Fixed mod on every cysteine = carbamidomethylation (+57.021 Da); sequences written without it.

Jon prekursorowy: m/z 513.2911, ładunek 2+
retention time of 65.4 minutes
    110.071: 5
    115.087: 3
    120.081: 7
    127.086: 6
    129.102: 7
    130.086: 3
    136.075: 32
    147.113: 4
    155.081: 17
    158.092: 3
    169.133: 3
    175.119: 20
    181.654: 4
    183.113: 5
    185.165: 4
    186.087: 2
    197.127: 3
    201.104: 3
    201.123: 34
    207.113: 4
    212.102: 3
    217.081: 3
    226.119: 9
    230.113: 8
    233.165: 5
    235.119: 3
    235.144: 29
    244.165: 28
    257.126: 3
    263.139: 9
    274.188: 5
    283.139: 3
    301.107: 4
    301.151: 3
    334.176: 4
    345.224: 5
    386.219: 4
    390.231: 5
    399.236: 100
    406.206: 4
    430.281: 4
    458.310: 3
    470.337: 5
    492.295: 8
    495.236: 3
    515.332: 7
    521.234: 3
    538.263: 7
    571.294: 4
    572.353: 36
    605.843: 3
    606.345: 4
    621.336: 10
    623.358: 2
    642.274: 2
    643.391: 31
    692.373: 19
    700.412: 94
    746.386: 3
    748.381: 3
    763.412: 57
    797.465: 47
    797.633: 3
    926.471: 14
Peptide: DLPGAGGLAVR (secure)
Modifications: none
Calculated mass: 1024.5665 Da
Precursor error: +1.1 ppm
Intensity explained: 55%
Source protein: Imidazole glycerol phosphate synthase subunit HisF (hisF, P9WMM3)
Protein positions: 6-16
Observed mass: 1024.568 Da
Residues whose order the peaks leave open: D1-L2
Annotated peaks: 127.086 int PG-CO, 155.081 int PG, 158.092 y(1)-NH3, 175.119 y(1), 186.087 int GAG, 201.123 a(2), 226.119 int PGA, 274.188 y(2), 283.139 int PGAG, 345.224 y(3), 399.236 y(9)^2, 458.310 y(4), 515.332 y(5), 572.353 y(6), 643.391 y(7), 700.412 y(8), 797.465 y(9)
Likely interfering peptide: VYAAEAFVR/2 at m/z 513.27, with 263.139 b(2), 334.176 b(3), 492.295 y(4), 621.336 y(5), 692.373 y(6), 763.412 y(7), 926.471 y(8)

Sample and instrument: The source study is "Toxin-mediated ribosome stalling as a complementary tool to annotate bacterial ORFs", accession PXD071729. This one is from Mycobacterium tuberculosis H37Rv. The proteins were cleaved with trypsin. The instrument was Orbitrap Eclipse.